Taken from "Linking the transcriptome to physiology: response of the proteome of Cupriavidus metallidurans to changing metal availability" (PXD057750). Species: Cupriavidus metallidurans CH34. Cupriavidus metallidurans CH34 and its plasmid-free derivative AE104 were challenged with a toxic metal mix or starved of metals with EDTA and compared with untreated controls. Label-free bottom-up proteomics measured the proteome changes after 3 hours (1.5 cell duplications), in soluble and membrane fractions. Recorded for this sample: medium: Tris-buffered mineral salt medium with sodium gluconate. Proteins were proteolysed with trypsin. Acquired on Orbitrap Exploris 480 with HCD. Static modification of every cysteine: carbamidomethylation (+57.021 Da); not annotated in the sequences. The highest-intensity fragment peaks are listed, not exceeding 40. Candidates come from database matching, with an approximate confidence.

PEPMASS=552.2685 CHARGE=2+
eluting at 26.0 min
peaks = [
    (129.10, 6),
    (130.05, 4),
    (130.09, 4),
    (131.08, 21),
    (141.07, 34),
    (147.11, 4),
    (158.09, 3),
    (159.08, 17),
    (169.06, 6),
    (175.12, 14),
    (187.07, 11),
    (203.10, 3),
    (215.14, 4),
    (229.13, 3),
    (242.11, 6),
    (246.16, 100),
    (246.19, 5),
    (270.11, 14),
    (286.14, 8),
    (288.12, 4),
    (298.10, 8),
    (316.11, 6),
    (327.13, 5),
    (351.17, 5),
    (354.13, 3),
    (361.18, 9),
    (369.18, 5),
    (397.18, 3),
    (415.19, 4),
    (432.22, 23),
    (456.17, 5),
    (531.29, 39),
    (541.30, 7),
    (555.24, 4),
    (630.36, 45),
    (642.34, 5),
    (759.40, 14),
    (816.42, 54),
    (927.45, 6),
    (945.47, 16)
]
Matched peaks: {"246.16": "y2", "816.42": "y8", "630.36": "y6", "531.29": "y5", "141.07": "b2-H2O", "432.22": "y4", "131.08": "a2", "159.08": "b2", "945.47": "y9", "270.11": "b3-H2O", "759.40": "y7", "175.12": "y1", "187.07": "int(EG)", "361.18": "y3", "286.14": "int(GEV)", "298.10": "int(EGE-H2O)", "169.06": "int(EG-H2O)", "316.11": "int(EGE)", "927.45": "y9-H2O", "327.13": "b4-H2O", "456.17": "b5-H2O", "415.19": "y4-NH3", "555.24": "b6-H2O", "288.12": "b3", "229.13": "y2-NH3", "158.09": "y1-NH3"}
Best match: GTEGEVVADAR, probability 0.99
Modifications: none; Chemical formula: C44H74N14O19; Monoisotopic mass: 1102.5255 Da; Error: -2.7 ppm; From protein: Transferase/phosphorylase (Rmet_0274, Q1LRR6); Residues: 239-249; Taxon: Cupriavidus metallidurans; Neutral mass: 1102.522 Da; Residues whose order the peaks leave open: G1-T2